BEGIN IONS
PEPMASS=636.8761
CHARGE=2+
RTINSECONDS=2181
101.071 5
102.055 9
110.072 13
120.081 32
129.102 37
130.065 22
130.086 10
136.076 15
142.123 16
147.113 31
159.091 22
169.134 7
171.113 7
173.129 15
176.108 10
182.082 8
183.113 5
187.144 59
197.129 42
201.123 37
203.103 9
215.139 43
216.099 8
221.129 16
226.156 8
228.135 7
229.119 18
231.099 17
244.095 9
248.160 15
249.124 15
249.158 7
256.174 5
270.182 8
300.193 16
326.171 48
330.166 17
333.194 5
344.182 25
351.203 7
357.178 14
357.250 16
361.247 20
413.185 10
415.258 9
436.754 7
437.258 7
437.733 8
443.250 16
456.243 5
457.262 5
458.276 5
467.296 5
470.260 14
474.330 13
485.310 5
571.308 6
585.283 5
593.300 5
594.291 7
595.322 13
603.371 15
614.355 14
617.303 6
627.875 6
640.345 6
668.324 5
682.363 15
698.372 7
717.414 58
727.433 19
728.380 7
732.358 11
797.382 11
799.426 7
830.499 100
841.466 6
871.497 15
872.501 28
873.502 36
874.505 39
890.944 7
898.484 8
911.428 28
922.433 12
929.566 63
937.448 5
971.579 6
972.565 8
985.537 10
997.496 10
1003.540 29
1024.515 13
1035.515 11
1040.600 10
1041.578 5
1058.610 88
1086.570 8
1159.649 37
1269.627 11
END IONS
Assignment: LTEVINELLTK
Match confidence: secure, 99%
Alternatives: none
Modified residues: none
Chemical formula: C57H101N13O19
Monoisotopic mass: 1271.7337 Da
Precursor mass error: +3.1 ppm
Matched intensity: 55%
Source protein: 3-keto-alpha-glucoside-1,2-lyase/3-keto-2-hydroxy-glucal hydratase domain-containing protein (Celly_1915, F0RD37)
Protein positions: 261-271
Species: Cellulophaga lytica
Peak assignments:
830.499: y7
1058.610: y9
929.566: y8
187.144: a2
717.414: y6
326.171: b3-H2O
215.139: b2
197.129: b2-H2O
201.123: internal-EV-CO
1159.649: y10
129.102: y1-H2O
147.113: y1
344.182: b3
361.247: y3
229.119: internal-EV
330.166: internal-TEV
231.099: internal-TE
443.250: b4
603.371: y5
248.160: y2
470.260: internal-INEL
357.178: internal-INE
474.330: y4
130.086: y1-NH3
1040.600: y9-H2O
102.055: imm(E)
244.095: internal-NE
203.103: internal-TE-CO
415.258: a4
216.099: internal-NE-CO
228.135: internal-IN
799.426: b7
627.875: parent-H2O++
456.243: internal-EVIN
1041.578: y9-NH3

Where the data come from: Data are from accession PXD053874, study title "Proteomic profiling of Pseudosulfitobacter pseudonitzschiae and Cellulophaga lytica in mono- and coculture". Species listed for the study: Cellulophaga lytica and Pseudosulfitobacter pseudonitzschiae. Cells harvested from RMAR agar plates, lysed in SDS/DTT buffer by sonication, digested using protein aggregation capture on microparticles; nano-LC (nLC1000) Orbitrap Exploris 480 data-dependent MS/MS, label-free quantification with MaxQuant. The sample: material: cells from agar colonies; medium: RMAR agar (1.2% agar). The peptides come from proteins digested with trypsin. Tandem mass spectra were obtained on Orbitrap Exploris 480 by means of HCD fragmentation.